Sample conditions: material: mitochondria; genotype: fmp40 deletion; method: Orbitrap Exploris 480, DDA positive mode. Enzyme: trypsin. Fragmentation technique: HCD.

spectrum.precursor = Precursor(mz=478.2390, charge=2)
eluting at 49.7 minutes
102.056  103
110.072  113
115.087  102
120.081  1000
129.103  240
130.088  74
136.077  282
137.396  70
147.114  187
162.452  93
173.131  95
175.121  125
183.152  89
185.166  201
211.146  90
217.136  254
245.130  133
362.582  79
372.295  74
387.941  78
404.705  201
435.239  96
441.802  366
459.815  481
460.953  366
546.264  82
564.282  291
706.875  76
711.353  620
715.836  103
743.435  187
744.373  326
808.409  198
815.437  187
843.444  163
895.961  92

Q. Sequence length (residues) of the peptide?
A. Length: 7 residues.

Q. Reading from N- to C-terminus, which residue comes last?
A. Arginine (R)

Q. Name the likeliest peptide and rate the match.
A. FPFEYPR (confidence 99%)

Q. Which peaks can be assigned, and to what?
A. 120.081 [Imm-F]; 711.353 [y5]; 564.282 [y4]; 136.077 [Imm-Y]; 217.136 [a2]; 404.705 [y6²⁺]; 808.409 [y6]; 245.130 [b2]; 175.121 [y1]; 102.056 [Imm-E]; 435.239 [y3]